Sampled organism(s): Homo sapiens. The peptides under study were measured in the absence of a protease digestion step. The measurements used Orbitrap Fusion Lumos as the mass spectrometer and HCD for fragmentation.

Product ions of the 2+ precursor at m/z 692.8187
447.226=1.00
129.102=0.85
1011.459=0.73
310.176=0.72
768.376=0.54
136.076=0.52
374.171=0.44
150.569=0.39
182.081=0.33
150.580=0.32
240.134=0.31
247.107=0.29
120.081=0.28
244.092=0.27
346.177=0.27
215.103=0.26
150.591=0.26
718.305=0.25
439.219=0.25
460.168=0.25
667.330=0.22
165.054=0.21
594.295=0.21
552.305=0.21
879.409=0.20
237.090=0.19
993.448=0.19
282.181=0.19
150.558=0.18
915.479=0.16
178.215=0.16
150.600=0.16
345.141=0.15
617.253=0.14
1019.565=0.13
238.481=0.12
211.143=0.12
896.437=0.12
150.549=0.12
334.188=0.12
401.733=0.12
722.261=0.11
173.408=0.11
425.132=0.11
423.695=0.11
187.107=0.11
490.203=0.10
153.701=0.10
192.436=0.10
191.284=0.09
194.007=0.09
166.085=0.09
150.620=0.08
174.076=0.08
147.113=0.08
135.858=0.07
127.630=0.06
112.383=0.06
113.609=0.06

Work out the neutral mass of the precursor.
1383.623 Da = 2 × (m/z − 1.00728).

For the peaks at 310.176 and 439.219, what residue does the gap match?
Between the peaks lies a gap of 129.043, matching glutamate (E), for which the residue mass is 129.043.

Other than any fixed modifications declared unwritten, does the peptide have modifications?
Yes, namely cyclisation to pyroglutamate on the N-terminus.

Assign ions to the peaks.
y(1): 182.081
y(2): 310.176
y(3): 439.219
y(4): 552.305
y(5): 667.330
y(6): 768.376
y(7): 896.437
y(8): 1011.459
b(3): 374.171
b(5): 617.253
b(6): 718.305
y(7)-NH3: 879.409
y(8)-H2O: 993.448
a(2): 247.107
a(3): 346.177
int. VD-CO: 187.107
int. VD: 215.103
int. DQ: 244.092
int. DQT: 345.141
int. DQTD: 460.168
Y immonium: 136.076

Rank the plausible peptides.
(pyro)-QYVDQTDLEKY, almost certain, 99%

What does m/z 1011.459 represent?
Peak m/z 1011.459 -> y(8): the last 8 residues (DQTDLEKY), charge 1+.

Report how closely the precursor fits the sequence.
A theoretical m/z of 692.8170 puts the error at +2.5 ppm.

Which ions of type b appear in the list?
b3, b5 and b6.